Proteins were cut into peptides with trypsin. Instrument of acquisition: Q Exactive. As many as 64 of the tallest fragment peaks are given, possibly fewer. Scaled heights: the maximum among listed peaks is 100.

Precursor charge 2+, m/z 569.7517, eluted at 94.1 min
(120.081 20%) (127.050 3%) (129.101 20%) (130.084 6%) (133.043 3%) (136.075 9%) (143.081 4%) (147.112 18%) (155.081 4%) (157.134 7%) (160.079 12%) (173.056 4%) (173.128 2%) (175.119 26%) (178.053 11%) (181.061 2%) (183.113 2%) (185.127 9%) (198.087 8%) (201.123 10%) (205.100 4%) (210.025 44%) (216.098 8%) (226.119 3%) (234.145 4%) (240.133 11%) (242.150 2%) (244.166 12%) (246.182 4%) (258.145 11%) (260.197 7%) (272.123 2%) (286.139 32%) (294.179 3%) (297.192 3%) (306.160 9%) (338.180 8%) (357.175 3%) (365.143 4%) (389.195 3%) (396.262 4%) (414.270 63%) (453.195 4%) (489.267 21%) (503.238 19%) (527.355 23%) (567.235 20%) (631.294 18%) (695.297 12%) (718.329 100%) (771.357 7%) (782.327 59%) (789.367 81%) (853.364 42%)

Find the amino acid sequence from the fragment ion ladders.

Converting the precursor at m/z 569.7517 (2+) to neutral mass gives 1137.489 Da.

y ladder, read from the C-terminal end, beginning with water plus a proton (19.018):
y1 175.119: +156.101 = R
y2 306.160: +131.041 = M
y3 453.195: +147.035 = M(+15.99)
y4 567.235: +114.040 = N
y5 695.297: +128.062 = Q
y6 782.327: +87.030 = S
y7 853.364: +71.037 = A
Last y -> MH+ (whole peptide): 285.13 = a gap consistent with E + R, or V + W

b ions in order from the N-terminus, measured from a proton (1.007):
b2 173.056: +172.049 = a gap consistent with D + G
b3 286.139: +113.083 = L/I
b4 357.175: +71.036 = A

Combined: [172.049]LASQNM(ox)MR. These steps give only the mass of each gap. L stands for leucine or isoleucine, which have the same mass.

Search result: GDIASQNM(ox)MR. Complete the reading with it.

The gap of 172.049 is GD, calculated 172.048.
Whole peptide: calculated 1137.491 Da, measured 1137.489.

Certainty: 95%
Alternatives: GDIASQNMM(ox)R, 5%
Ions assigned for the leading candidate:
b2 173.06
y1 175.12
a3 258.15
b3 286.14
y2 306.16
b4 357.18
y3-CH4SO 389.20
y3 453.20
y4-CH4SO 503.24
y4 567.24
y5-CH4SO 631.29
y5 695.30
y6-CH4SO 718.33
y6 782.33
y7-CH4SO 789.37
y7 853.36